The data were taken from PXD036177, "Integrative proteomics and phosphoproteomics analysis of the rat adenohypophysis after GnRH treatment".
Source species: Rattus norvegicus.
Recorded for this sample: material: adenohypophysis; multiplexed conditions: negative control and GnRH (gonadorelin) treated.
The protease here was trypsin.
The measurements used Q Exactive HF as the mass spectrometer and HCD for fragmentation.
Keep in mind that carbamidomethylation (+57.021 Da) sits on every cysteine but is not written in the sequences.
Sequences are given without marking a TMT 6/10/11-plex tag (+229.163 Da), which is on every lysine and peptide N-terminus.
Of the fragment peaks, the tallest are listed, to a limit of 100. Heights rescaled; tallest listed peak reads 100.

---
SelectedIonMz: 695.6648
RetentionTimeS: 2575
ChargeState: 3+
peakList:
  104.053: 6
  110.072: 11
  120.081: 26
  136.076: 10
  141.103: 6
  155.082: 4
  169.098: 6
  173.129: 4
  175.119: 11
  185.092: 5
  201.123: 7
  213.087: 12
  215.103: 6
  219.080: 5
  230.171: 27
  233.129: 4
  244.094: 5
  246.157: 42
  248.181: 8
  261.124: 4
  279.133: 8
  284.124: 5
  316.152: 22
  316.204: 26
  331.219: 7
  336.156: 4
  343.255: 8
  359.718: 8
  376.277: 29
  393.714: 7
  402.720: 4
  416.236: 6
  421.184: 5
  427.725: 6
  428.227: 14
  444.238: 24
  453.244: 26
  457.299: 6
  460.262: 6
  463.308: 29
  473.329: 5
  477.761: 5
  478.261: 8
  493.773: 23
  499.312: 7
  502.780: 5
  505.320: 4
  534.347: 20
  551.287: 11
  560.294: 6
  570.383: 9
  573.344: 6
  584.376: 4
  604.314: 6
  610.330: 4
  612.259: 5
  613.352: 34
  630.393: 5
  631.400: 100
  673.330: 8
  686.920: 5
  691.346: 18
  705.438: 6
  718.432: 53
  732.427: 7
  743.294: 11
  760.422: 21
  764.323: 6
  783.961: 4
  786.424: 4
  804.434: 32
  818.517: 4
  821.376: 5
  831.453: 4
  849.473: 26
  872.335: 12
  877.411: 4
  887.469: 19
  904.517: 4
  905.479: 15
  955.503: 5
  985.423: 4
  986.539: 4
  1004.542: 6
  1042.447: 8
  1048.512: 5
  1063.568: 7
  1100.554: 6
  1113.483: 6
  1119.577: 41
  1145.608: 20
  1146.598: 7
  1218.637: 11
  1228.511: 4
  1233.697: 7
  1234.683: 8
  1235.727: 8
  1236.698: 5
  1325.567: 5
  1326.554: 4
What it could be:
  TPANFPDAGLEMNYCR (confidence 99%)
Mods: only the fixed ones; Error: +3.2 ppm; Matched intensity: 19%; Backbone bonds with an ion: 12 of 15; From protein: Plasminogen (Plg, Q01177); Position in protein: 411-426; Precursor neutral mass: 2083.973 Da; Order not fixed by the main ion series: P2-A3, N13-C15
Peak assignments:
mz,ion
613.352,b(4)
230.171,tag ion
120.081,Imm-F
760.422,b(5)
872.335,y(6)
175.119,y(1)
743.294,y(5)
136.076,Imm-Y
1042.447,y(8)
732.427,a(5)
331.219,b(1)
499.312,b(3)
1100.554,b(9)
1113.483,y(9)
104.053,Imm-M
1325.567,y(11)
612.259,y(4)
1228.511,y(10)
985.423,y(7)